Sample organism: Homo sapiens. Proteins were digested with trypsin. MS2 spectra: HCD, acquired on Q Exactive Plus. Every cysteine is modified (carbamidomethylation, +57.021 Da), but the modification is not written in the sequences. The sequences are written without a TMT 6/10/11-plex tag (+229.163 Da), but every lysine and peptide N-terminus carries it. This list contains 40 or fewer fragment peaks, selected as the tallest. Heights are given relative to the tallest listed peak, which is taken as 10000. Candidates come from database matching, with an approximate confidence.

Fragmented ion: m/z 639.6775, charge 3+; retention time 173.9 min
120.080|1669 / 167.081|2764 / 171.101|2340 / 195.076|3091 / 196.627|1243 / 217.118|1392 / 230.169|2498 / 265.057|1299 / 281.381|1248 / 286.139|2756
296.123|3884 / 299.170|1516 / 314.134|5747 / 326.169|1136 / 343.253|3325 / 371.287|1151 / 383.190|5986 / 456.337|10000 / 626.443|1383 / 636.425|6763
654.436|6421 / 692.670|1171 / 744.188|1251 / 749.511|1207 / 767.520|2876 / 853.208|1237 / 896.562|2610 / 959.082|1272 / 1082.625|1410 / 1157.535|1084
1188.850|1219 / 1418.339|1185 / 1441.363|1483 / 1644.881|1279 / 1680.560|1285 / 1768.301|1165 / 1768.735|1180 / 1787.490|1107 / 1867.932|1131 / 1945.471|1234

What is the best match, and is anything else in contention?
{"IIPTLEEGLQLPS[Phospho]PT": 0.99}

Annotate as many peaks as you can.
217.118 y2 +PT | 343.253 b1 +I | 456.337 b2 +I | 654.436 b4 +PT | 767.520 b5 +L | 896.562 b6 +E | 1082.625 b8 +EG | 286.139 y3-H3PO4 | 383.190 y4-H3PO4 | 636.425 b4-H2O | 749.511 b5-H2O | 626.443 a4 | 265.057 int PS[Phospho] | 299.170 int GLQ | 230.169 whole tag